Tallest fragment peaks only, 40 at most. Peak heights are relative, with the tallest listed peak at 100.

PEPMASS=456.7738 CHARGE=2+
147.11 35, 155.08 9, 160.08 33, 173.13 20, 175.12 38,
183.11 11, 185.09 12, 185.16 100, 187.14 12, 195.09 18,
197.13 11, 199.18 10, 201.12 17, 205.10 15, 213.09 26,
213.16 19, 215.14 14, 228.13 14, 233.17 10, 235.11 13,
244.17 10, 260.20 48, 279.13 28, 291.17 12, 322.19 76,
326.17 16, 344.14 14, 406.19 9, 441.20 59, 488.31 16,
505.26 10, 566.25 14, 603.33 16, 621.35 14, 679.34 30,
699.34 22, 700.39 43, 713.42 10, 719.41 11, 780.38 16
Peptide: IVPDLDLK [99%]
Theoretical neutral mass: 911.5328 Da | Share of listed intensity explained: 40% | Protein's organism: Homo sapiens | Order taken from the database: I1-V2, L5-D6
Fragment ions: {"147.11": "y1", "185.16": "a2", "213.16": "b2", "260.20": "y2", "326.17": "PDL internal", "344.14": "DLD internal", "441.20": "PDLD internal", "488.31": "y4", "603.33": "y5", "700.39": "y6"}

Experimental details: Taxonomy: Homo sapiens. Sample conditions: material: cells; extract: streptavidin pull-down of biotinylated proteins. Digestion: trypsin. Instrument of acquisition: Q Exactive HF. The software merged each recognised isotope cluster into one peak at charge 1.